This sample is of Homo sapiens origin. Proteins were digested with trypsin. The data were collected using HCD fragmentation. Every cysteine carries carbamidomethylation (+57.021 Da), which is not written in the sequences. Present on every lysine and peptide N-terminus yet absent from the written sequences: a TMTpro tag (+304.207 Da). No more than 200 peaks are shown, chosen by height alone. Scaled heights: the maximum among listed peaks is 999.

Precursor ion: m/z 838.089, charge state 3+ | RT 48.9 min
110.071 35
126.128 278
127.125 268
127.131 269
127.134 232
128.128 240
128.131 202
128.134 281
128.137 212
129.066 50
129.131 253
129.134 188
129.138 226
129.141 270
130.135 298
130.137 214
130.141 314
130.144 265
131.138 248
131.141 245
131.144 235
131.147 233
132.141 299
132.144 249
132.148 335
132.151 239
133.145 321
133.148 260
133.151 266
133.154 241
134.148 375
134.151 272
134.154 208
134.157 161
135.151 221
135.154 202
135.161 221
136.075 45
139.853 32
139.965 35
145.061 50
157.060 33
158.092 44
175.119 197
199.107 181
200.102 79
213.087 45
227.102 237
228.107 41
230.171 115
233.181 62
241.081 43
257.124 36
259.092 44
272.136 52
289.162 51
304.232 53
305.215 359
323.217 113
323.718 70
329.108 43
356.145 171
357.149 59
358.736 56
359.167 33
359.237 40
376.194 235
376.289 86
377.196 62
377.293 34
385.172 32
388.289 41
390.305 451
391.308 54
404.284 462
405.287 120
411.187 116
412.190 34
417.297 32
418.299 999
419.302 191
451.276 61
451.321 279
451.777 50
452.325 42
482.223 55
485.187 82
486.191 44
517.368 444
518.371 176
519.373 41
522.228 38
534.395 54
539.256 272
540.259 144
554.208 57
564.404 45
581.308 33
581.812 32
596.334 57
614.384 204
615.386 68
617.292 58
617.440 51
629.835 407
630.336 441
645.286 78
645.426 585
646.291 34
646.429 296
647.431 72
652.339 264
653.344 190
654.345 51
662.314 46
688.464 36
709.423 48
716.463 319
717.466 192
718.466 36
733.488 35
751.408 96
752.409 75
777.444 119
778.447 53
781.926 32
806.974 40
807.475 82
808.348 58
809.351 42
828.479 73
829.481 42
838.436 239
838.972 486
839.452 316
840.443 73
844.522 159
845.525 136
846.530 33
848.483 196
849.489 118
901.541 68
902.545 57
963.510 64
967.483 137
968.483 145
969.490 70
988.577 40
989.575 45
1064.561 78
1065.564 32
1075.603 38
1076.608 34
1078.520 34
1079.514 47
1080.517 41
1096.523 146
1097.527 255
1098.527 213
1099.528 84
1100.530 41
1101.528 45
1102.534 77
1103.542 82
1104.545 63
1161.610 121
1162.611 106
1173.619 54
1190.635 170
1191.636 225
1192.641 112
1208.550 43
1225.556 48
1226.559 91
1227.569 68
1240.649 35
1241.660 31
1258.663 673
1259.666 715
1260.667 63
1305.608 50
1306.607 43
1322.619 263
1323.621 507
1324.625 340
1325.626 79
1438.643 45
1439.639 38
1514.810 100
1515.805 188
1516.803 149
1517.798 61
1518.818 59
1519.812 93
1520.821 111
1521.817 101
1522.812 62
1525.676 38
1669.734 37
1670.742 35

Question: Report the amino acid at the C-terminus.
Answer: Arginine (R)

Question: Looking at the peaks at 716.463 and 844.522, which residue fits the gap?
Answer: The gap is 128.059, which matches glutamine (Q), residue mass 128.059.

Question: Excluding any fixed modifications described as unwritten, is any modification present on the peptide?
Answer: Nope.

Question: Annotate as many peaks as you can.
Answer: 175.119 (y1 +R) | 289.162 (y2 +N) | 376.194 (y3 +S) | 539.256 (y4 +Y) | 652.339 (y5 +L) | 751.408 (y6 +V) | 967.483 (y8 +ES) | 1096.523 (y9 +E) | 1225.556 (y10 +E) | 1322.619 (y11 +P) | 404.284 (b1 +V) | 517.368 (b2 +L) | 645.426 (b3 +Q) | 716.463 (b4 +A) | 844.522 (b5 +Q) | 901.541 (b6 +G) | 988.577 (b7 +S) | 1075.603 (b8 +S) | 1190.635 (b9 +D) | 158.092 (y1-NH3) | 272.136 (y2-NH3) | 359.167 (y3-NH3) | 522.228 (y4-NH3) | 1078.520 (y9-H2O) | 1208.550 (y10-NH3) | 376.289 (a1) | 688.464 (a4) | 257.124 (int(AQG)) | 356.145 (int(PEE)) | 485.187 (int(PEEE)) | 136.075 (immonium Y) | 305.215 (whole tag) | 126.128 (tag reporter) | 127.125 (tag reporter) | 127.131 (tag reporter) | 127.134 (tag reporter) | 128.128 (tag reporter) | 128.131 (tag reporter) | 128.134 (tag reporter) | 128.137 (tag reporter) | 129.131 (tag reporter) | 129.134 (tag reporter) | 129.138 (tag reporter) | 129.141 (tag reporter) | 130.135 (tag reporter) | 130.137 (tag reporter) | 130.141 (tag reporter) | 130.144 (tag reporter) | 131.138 (tag reporter) | 131.141 (tag reporter) | 131.144 (tag reporter) | 131.147 (tag reporter) | 132.141 (tag reporter) | 132.144 (tag reporter) | 132.148 (tag reporter) | 132.151 (tag reporter) | 133.145 (tag reporter) | 133.148 (tag reporter) | 133.151 (tag reporter) | 133.154 (tag reporter) | 134.148 (tag reporter) | 134.151 (tag reporter) | 134.154 (tag reporter) | 134.157 (tag reporter) | 135.151 (tag reporter) | 135.154 (tag reporter) | 135.161 (tag reporter) | 357.149 (int(PEE) 13C) | 377.196 (y3 13C) | 377.293 (a1 13C) | 405.287 (b1 13C) | 486.191 (int(PEEE) 13C) | 518.371 (b2 13C) | 519.373 (b2 13C2) | 540.259 (y4 13C) | 646.429 (b3 13C) | 647.431 (b3 13C2) | 653.344 (y5 13C) | 654.345 (y5 13C2) | 717.466 (b4 13C) | 718.466 (b4 13C2) | 752.409 (y6 13C) | 845.525 (b5 13C) | 846.530 (b5 13C2) | 902.545 (b6 13C) | 968.483 (y8 13C) | 969.490 (y8 13C2) | 989.575 (b7 13C) | 1076.608 (b8 13C) | 1191.636 (b9 13C) | 1192.641 (b9 13C2)

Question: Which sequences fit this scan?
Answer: VLQAQGSSDPEEESVLYSNR
P(correct): 99%

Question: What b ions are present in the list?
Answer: b1, b2, b3, b4, b5, b6, b7, b8 and b9.

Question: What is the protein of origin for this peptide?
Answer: Mitochondrial import receptor subunit TOM34 (TOMM34, Q15785), residues 38 to 57.

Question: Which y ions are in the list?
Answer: y1, y2, y3, y4, y5, y6, y8, y9, y10 and y11.

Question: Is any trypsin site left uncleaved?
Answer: No missed cleavages.